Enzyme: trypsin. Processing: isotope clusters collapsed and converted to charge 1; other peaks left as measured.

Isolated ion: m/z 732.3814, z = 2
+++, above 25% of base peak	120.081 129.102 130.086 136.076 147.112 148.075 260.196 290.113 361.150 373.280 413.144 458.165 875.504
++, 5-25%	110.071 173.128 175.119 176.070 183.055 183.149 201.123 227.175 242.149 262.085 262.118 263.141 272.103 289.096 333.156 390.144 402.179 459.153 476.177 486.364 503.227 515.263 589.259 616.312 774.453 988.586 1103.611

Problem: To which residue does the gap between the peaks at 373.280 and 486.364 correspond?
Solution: Difference 113.084, in line with leucine or isoleucine (L/I) (residue mass 113.084).

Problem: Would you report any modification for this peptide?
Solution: Yes, as follows: formylation on the N-terminus and carbamidomethylation on C7.

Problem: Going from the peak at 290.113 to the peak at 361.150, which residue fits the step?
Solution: Gap of 71.037 observed, consistent with residue mass 71.037 for alanine (A).

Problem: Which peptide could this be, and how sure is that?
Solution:
#1 [Formyl]-FNADITC[Carbamidomethyl]QILLK, fairly confident

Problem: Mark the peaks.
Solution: imm(F) 120.081, y1-18 129.102, y1-17 130.086, y1 147.112, a1 148.075, b1 176.070, int IL 227.175, int QI 242.149, y2 260.196, int TC[Carbamidomethyl] 262.085, a2 262.118, b2-18 272.103, int C[Carbamidomethyl]Q 289.096, b2 290.113, a3 333.156, b3 361.150, y3 373.280, int TC[Carbamidomethyl]Q 390.144, int C[Carbamidomethyl]QI 402.179, b4-18 458.165, b4-17 459.153, b4 476.177, y4 486.364, int ITC[Carbamidomethyl]Q 503.227, int C[Carbamidomethyl]QIL 515.263, b5 589.259, y6 774.453, y7 875.504, y8 988.586, y9 1103.611

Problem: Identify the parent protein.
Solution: Eukaryotic translation initiation factor 3 subunit K (LOC118281570, A0A2H1VF90, Spodoptera frugiperda), residues 59 to 70 (shared; other genes: 1).

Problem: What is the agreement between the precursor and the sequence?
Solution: The deviation from the calculated m/z of 732.3818 is -0.5 ppm.

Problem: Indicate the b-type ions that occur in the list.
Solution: b1, b2, b3, b4 and b5.